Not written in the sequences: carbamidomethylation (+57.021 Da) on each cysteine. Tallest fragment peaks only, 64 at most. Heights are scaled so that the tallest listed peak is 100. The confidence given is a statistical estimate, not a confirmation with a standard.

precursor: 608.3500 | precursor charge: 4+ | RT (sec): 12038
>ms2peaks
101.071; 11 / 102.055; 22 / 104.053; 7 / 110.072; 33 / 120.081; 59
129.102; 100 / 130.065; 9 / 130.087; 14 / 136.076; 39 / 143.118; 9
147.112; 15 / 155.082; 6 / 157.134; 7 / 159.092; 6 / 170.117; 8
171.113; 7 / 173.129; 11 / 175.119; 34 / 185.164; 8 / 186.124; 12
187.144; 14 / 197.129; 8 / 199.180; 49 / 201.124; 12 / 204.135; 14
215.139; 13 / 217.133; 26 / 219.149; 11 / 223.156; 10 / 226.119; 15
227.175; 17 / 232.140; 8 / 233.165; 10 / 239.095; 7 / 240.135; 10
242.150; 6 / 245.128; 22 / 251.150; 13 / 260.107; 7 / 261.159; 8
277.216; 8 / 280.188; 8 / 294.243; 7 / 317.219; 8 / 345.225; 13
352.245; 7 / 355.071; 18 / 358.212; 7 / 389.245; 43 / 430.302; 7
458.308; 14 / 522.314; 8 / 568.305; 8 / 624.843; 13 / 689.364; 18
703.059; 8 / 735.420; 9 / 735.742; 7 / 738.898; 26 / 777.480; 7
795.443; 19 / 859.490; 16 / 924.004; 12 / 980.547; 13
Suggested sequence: LIPFLEKLVELNEDVRPHIR
ID confidence: 0.99
Could also be: none in contention
Elemental formula: C112H184N30O30 | Mass error: -3.5 ppm | Intensity explained: 41% | Protein: CTD small phosphatase-like protein 2 (CTDSPL2, Q05D32) | Residues: 435-454 | Precursor neutral mass: 2429.371 Da | Stretches of unproven order: N12-D14, V15-R16, P17-I19
Peak labels: imm E at 102.06, imm H at 110.07, imm F at 120.08, y1 at 175.12, a2 at 199.18, b2 at 227.18, int IPF at 358.21, y6++ at 389.25, y4 at 522.31, y9++ at 568.31, y10++ at 624.84, y11++ at 689.36, y17+++ at 703.06, y12++ at 738.90, y6 at 777.48, y13++ at 795.44, y14++ at 859.49, y15++ at 924.00, y16++ at 980.55

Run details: Organism(s): Homo sapiens. Sample details: material: peripheral blood mononuclear cells; treatment: inflammatory stimulation plus dexamethasone; extract: nuclear proteins; method: Q Exactive LC-MS/MS. The proteins had been digested by trypsin. The method of fragmentation was HCD.